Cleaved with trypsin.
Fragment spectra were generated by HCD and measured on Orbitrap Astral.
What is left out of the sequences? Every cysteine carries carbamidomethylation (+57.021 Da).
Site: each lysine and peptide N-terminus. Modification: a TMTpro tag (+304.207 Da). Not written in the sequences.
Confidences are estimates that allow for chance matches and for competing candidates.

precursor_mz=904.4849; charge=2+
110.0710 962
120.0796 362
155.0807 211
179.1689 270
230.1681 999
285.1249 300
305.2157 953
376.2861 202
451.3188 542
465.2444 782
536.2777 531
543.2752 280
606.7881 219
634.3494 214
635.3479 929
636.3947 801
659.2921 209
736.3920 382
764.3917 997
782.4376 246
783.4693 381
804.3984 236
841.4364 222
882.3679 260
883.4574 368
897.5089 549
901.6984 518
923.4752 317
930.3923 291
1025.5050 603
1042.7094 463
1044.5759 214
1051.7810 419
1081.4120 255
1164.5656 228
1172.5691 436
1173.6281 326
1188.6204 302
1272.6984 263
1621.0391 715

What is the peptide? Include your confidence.
CAVEFNFGQK
Match probability: 99%

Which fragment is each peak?
120.0796: immonium F; 305.2157: cleaved tag; 451.3188: y1; 465.2444: b1; 536.2777: b2; 635.3479: b3; 636.3947: y3; 736.3920: a4; 764.3917: b4; 783.4693: y4; 897.5089: y5; 1025.5050: b6; 1044.5759: y6; 1172.5691: b7; 1173.6281: y7; 1272.6984: y8